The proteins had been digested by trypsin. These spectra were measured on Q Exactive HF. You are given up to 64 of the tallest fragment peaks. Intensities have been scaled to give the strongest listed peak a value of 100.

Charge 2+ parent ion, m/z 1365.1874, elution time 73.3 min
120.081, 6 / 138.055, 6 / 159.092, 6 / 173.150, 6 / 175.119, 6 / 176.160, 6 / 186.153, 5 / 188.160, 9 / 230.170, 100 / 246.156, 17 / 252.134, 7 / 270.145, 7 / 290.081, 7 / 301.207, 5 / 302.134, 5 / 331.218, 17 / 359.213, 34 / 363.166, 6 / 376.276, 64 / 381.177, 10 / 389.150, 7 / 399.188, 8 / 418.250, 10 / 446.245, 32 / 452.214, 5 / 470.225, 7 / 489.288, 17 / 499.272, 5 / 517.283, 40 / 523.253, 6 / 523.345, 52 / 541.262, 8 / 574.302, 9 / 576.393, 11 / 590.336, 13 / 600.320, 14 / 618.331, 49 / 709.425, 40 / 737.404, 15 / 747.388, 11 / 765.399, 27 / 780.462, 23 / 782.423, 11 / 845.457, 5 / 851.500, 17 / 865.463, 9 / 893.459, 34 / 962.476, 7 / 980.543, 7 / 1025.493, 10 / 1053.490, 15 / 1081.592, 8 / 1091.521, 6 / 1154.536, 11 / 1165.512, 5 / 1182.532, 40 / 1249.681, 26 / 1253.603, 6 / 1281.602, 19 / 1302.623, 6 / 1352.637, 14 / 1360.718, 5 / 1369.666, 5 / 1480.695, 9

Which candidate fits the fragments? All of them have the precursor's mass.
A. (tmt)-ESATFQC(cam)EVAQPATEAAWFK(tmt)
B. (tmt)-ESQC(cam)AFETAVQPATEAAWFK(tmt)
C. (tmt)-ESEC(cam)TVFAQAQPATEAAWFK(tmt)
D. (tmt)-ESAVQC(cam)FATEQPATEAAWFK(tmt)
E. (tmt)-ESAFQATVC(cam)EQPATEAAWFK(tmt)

A

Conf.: 0.99
Annotation: 376.276 [y1], 523.345 [y2], 709.425 [y3], 780.462 [y4], 851.500 [y5], 980.543 [y6], 1081.592 [y7], 1249.681 [y9], 359.213 [b1], 446.245 [b2], 517.283 [b3], 618.331 [b4], 765.399 [b5], 893.459 [b6], 1053.490 [b7], 1182.532 [b8], 1281.602 [b9], 1352.637 [b10], 1480.695 [b11], 1360.718 [y10-NH3], 499.272 [b3-H2O], 600.320 [b4-H2O], 747.388 [b5-H2O], 1165.512 [b8-NH3], 331.218 [a1], 418.250 [a2], 489.288 [a3], 590.336 [a4], 737.404 [a5], 865.463 [a6], 1025.493 [a7], 1154.536 [a8], 1253.603 [a9], 252.134 [int PAT-H2O], 270.145 [int PAT], 290.081 [int C(cam)E], 302.134 [int ATE], 389.150 [int C(cam)EV], 399.188 [int PATE], 470.225 [int PATEA], 541.262 [int PATEAA], 120.081 [immonium F], 159.092 [immonium W], 230.170 [cleaved tag]